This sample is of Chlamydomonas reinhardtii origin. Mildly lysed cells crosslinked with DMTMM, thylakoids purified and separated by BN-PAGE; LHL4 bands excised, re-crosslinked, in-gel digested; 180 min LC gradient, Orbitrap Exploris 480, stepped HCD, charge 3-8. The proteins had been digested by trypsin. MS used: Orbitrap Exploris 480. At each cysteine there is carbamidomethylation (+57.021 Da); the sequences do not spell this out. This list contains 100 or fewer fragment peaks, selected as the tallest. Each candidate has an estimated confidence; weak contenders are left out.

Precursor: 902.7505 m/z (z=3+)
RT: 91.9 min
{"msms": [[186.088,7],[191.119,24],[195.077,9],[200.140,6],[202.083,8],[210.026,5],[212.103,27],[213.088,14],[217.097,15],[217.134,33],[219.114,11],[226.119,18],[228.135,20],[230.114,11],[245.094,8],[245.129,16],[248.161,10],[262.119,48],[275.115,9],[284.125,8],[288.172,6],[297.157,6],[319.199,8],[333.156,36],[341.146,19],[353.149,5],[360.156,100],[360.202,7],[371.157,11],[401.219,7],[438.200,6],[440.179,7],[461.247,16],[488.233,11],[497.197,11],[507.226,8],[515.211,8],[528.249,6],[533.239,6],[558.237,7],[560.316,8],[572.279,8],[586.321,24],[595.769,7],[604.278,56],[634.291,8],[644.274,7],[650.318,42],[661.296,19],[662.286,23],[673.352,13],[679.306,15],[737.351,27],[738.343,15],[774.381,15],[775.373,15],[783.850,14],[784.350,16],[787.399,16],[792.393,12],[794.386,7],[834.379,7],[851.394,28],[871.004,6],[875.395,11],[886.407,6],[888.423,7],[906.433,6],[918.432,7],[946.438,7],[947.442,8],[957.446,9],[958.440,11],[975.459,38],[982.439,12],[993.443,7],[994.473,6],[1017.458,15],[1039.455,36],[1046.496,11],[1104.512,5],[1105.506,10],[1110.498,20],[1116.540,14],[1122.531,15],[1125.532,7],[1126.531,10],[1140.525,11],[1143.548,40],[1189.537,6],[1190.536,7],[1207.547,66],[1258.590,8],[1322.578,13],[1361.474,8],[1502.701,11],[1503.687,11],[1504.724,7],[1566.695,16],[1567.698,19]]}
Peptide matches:
1. QTGTSGFINSFPFDPAGMNSPSM[Oxidation]ATK (0.90)
PTMs: oxidation on M23; Theoretical neutral mass: 2705.2102 Da; Explained intensity: 67%; Precursor neutral mass: 2705.230 Da
Explained peaks: 200.140 (internal IN-CO), 202.083 (internal NS), 212.103 (b2-H2O), 213.088 (b2-NH3), 217.134 (internal FP-CO), 226.119 (internal PAG), 228.135 (internal IN), 230.114 (b2), 245.129 (internal FP), 248.161 (y2), 284.125 (internal DPA), 319.199 (y3), 341.146 (internal DPAG), 360.156 (internal PFD), 371.157 (b4-NH3), 507.226 (internal FPFD), 515.211 (b6-NH3), 528.249 (internal PFDPA), 558.237 (internal PAGMNS), 572.279 (y12-CH4SO++), 586.321 (y6-CH4SO), 595.769 (y12-NH3++), 604.278 (y12++), 650.318 (y6), 661.296 (b7-H2O), 662.286 (b7-NH3), 673.352 (y7-CH4SO), 679.306 (b7), 737.351 (y7), 774.381 (b8-H2O), 783.850 (y15++), 784.350 (y15++ isotope), 787.399 (y8-CH4SO), 792.393 (b8), 851.394 (y8), 888.423 (b9-H2O), 906.433 (b9), 918.432 (y9-CH4SO), 975.459 (b10-H2O), 982.439 (y9), 1039.455 (y10), 1046.496 (y11-CH4SO), 1110.498 (y11), 1122.531 (b11-H2O), 1140.525 (b11), 1143.548 (y12-CH4SO), 1189.537 (y12-H2O), 1190.536 (y12-H2O isotope), 1207.547 (y12), 1322.578 (y13), 1502.701 (y15-CH4SO), 1566.695 (y15), 1567.698 (y15 isotope)